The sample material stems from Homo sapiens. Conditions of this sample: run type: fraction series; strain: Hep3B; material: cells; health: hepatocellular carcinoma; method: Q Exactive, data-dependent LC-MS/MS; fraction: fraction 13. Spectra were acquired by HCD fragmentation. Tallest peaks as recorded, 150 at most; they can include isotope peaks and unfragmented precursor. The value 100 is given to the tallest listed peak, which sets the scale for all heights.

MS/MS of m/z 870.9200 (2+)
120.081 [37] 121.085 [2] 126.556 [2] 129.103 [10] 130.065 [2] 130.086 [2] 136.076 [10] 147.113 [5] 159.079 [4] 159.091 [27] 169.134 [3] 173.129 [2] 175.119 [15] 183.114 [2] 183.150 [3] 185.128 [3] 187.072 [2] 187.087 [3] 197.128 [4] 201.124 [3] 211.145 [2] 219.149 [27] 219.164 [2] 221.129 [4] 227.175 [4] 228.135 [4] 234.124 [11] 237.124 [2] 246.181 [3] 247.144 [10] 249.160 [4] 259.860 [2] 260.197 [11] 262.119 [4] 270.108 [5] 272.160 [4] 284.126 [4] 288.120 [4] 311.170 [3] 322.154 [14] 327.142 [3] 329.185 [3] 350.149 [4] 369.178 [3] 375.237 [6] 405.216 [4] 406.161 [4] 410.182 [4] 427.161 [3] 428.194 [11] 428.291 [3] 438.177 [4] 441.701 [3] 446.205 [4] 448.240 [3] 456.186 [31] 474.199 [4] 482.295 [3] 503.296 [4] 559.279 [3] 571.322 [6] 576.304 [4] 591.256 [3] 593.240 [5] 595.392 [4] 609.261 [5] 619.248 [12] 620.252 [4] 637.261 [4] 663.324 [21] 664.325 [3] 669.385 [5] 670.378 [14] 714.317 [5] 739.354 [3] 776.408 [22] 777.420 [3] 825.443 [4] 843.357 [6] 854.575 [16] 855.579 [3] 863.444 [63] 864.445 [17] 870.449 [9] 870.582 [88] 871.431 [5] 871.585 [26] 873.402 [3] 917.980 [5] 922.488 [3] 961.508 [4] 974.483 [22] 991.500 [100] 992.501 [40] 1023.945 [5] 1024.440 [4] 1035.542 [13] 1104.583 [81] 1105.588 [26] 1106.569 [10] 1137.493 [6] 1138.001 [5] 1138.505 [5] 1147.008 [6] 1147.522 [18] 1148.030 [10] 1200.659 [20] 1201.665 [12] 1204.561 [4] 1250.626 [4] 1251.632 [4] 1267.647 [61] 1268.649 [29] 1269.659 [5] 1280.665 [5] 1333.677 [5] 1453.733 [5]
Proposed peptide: EGTWYIQSLC(cam)QSLR 0.99
Formula: C76H117N21O24S; Error: -2.7 ppm; Backbone bonds with an ion: 11 of 13; Protein: Caspase-8 (CASP8, Q14790); Location: 417-430; Observed mass: 1739.825 Da; Order taken from the database: E1-G2, S12-L13
Marked peaks:
imm Y: 136.076
a(2): 159.079
imm W: 159.091
internal SL-CO: 173.129
y(1): 175.119
internal SL-H2O: 183.114
b(2): 187.072
internal SL: 201.124
b(3)-H2O: 270.108
b(3): 288.120
internal IQS-H2O: 311.170
internal WY-CO: 322.154
internal IQS: 329.185
internal WY: 350.149
y(3): 375.237
internal YIQ: 405.216
a(4): 446.205
b(4)-H2O: 456.186
b(4): 474.199
y(4): 503.296
b(5)-H2O: 619.248
b(5)-H2O isotope: 620.252
b(5): 637.261
y(5): 663.324
y(5) isotope: 664.325
y(6): 776.408
y(7): 863.444
y(7) isotope: 864.445
y(8)-NH3: 974.483
y(8): 991.500
y(8) isotope: 992.501
y(9): 1104.583
y(9) isotope: 1105.588
y(10)-NH3: 1250.626
y(10)-NH3 isotope: 1251.632
y(10): 1267.647
y(10) isotope: 1268.649
y(10) 2nd isotope: 1269.659
y(11): 1453.733